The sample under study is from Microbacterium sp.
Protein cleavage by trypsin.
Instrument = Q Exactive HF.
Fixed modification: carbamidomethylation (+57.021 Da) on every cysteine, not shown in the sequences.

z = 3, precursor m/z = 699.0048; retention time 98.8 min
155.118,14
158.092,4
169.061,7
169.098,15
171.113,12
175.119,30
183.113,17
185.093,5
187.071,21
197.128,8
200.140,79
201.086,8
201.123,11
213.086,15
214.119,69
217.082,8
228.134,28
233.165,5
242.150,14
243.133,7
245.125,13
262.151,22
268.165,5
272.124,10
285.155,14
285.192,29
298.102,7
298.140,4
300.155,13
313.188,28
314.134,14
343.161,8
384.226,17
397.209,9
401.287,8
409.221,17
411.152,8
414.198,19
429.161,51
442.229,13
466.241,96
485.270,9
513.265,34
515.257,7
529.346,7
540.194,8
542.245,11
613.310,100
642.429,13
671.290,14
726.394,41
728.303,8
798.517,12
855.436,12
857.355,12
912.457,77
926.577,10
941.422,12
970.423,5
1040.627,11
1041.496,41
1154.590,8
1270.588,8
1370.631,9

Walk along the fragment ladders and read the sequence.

From precursor m/z 699.0048 and charge 3+, the neutral mass comes to 2093.993 Da.

In the y series, reading runs from the C-terminus and begins at water plus a proton (19.018):
y1 175.119: +156.101 = R
y2 262.151: +87.032 = S
y3 409.221: +147.070 = F
y4 466.241: +57.020 = G
y5 613.310: +147.069 = F
y6 726.394: +113.084 = L/I
y7 855.436: +129.042 = E
y8 912.457: +57.021 = G
y9 1041.496: +129.039 = E
y10 1154.590: +113.094 = L/I
Taking the last y ion from MH+ leaves 940.41 = an unresolved gap

From the N-terminus, the b series, with one proton (1.007) as its origin:
b? 214.119: +213.112 = a gap consistent with G + R, or N + V
b? 313.188: +99.069 = V
b? 384.226: +71.038 = A
b? 513.265: +129.039 = E
b? 941.422: +428.157 = an unresolved gap

Partial sequence: [213.112 Da]VAE[428.157 Da]LEGELFGFSR. L is written for L/I.

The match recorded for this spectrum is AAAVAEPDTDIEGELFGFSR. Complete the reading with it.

213.112 = AAA (calculated 213.111)
428.157 = PDTD (calculated 428.154)
The whole peptide comes to 2093.991 Da, against 2093.993 measured.

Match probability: 99%
Fragment assignments: y1-NH3 at 158.092 | internal EG-H2O at 169.061 | internal AV at 171.113 | y1 at 175.119 | internal PD-CO at 185.093 | internal EG at 187.071 | internal AE at 201.086 | internal PD at 213.086 | b3 at 214.119 | internal DT at 217.082 | internal AAV at 242.150 | internal IE at 243.133 | y2-NH3 at 245.125 | y2 at 262.151 | a4 at 285.192 | internal AEP at 298.140 | internal VAE at 300.155 | b4 at 313.188 | internal PDT at 314.134 | b5 at 384.226 | internal VAEP at 397.209 | y3 at 409.221 | internal PDTD at 429.161 | y4 at 466.241 | a6 at 485.270 | b6 at 513.265 | internal PDTDI at 542.245 | y5 at 613.310 | internal PDTDIE at 671.290 | y6 at 726.394 | y7 at 855.436 | y8 at 912.457 | b10 at 941.422 | y9 at 1041.496 | y10 at 1154.590